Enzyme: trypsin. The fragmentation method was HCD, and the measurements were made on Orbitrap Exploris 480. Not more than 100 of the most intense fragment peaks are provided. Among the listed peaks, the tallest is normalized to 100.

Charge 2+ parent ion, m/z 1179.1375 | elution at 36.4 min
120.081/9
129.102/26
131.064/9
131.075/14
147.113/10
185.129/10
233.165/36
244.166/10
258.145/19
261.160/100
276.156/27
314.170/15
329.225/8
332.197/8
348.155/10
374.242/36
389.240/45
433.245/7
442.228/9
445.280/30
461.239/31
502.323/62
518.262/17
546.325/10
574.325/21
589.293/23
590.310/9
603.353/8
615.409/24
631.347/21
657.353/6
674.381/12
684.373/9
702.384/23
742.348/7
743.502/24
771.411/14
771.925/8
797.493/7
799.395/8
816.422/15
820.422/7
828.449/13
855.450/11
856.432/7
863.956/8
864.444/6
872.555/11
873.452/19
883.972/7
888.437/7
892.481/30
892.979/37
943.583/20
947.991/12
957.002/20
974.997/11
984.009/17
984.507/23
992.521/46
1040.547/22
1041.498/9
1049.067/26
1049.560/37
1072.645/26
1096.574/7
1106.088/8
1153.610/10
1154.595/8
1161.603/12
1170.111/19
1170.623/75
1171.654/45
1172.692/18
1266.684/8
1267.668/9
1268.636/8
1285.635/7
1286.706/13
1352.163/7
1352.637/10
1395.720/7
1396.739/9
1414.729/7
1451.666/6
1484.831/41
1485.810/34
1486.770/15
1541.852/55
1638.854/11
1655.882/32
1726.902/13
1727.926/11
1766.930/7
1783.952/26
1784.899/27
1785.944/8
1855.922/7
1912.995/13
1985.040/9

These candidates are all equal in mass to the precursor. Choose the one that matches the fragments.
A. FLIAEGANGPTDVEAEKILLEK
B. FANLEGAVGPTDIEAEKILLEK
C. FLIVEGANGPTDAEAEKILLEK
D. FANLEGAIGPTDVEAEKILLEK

Candidate A, FLIAEGANGPTDVEAEKILLEK. Per candidate, the matched b and y ions number 34 for A, 12 for B, 16 for C and 18 for D.

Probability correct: 0.99
Peak assignments: [(261.160, "b2"), (1170.623, "precursor-NH3(2+)"), (502.323, "y4"), (1541.852, "y14"), (992.521, "y19(2+)"), (389.240, "y3"), (1484.831, "y13"), (892.979, "y17(2+) M+1"), (1049.560, "y20(2+) M+1"), (233.165, "a2"), (374.242, "b3"), (1655.882, "y15"), (445.280, "b4"), (892.481, "y17(2+)"), (276.156, "y2"), (1072.645, "y9"), (129.102, "y1-H2O"), (1049.067, "y20(2+)"), (1783.952, "y17"), (615.409, "y5"), (743.502, "y6"), (984.507, "y19-NH3(2+) M+1"), (702.384, "b7"), (1040.547, "y20-NH3(2+)"), (631.347, "b6"), (574.325, "b5"), (943.583, "y8"), (957.002, "y18(2+)"), (873.452, "b9"), (258.145, "y2-H2O"), (1170.111, "precursor-H2O(2+)"), (984.009, "y19-NH3(2+)"), (816.422, "b8"), (314.170, "IAE internal"), (771.411, "y14(2+)"), (828.449, "y15(2+)"), (1726.902, "y16"), (1912.995, "y18"), (1286.706, "y11"), (947.991, "y18-H2O(2+)"), (855.450, "b9-H2O"), (1638.854, "y15-NH3"), (872.555, "y7"), (185.129, "IA internal"), (147.113, "y1"), (684.373, "b7-H2O"), (120.081, "imm. F"), (1268.636, "b13-NH3"), (863.956, "y16(2+)"), (603.353, "a6"), (799.395, "b8-NH3"), (1106.088, "b21(2+)"), (1285.635, "b13"), (883.972, "y17-NH3(2+)"), (1096.574, "y21-H2O(2+)"), (1855.922, "b18"), (1766.930, "y17-NH3"), (856.432, "b9-NH3")]